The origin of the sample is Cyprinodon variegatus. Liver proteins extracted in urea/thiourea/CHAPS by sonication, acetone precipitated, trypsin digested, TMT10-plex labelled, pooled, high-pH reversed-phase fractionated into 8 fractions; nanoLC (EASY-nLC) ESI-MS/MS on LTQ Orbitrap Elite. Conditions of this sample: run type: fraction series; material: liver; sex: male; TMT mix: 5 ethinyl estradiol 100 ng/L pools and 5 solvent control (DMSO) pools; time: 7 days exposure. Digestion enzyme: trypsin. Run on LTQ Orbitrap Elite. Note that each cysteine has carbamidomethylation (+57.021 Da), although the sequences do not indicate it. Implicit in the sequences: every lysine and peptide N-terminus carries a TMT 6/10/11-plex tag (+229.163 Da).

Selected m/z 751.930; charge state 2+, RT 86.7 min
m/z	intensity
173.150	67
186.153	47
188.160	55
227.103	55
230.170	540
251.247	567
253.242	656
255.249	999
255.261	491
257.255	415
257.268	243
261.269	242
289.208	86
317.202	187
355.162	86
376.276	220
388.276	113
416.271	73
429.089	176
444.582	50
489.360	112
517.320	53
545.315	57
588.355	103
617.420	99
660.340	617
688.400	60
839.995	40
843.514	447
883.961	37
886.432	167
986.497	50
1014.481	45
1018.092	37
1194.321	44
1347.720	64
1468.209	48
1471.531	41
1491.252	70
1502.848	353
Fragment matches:
230.17	whole tag
289.21	a1
317.20	b1
355.16	int PEQ
376.28	y1
388.28	a2
416.27	b2
489.36	y2
517.32	a3
545.32	b3
617.42	y3
660.34	b4
843.51	y5
886.43	b6
1502.85	parent
Interpretation: SVEDPEQIK, almost certain
Modifications: only the fixed ones
Calculated mass: 1501.8394 Da
Explained intensity: 41%
Protein match: LYR motif containing 5b (A0A3Q2E1R8)